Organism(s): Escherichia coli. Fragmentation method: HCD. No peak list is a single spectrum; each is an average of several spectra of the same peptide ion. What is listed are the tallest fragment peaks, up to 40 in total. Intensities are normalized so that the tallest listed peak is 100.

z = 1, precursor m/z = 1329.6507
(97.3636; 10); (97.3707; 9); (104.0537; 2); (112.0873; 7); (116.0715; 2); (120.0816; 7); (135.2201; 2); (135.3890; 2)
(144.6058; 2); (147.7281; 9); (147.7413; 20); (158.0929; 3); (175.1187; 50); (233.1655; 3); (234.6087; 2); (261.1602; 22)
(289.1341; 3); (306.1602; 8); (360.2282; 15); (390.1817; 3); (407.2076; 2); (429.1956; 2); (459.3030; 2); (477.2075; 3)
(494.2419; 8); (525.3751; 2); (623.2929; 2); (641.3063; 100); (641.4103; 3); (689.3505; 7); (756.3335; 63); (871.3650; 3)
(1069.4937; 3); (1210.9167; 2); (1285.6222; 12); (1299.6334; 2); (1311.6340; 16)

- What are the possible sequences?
  FLVVDDFSTMR
Confidence: very high

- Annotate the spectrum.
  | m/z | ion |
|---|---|
| 175.12 | y1 |
| 306.16 | y2 |
| 407.21 | y3 |
| 494.24 | y4 |
| 641.31 | y5 |
| 756.33 | y6 |
| 871.37 | y7 |
| 1069.49 | y9 |
| 261.16 | b2 |
| 360.23 | b3 |
| 459.30 | b4 |
| 689.35 | b6 |
| 623.29 | y5-H2O |
| 233.17 | a2 |
| 1311.63 | prec-H2O |
| 429.20 | int(VVDD) |
| 104.05 | imm. M |
| 112.09 | imm. R-NH3 |
| 120.08 | imm. F |

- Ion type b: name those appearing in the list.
  b2, b3, b4 and b6.

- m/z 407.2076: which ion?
  The annotation at m/z 407.2076 is y3, which stands for the last 3 residues (TMR), charge 1+.

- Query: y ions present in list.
  y1, y2, y3, y4, y5, y6, y7 and y9.

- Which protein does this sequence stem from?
  Chemotaxis protein CheY (cheY, P0AE67), residues 8 to 18.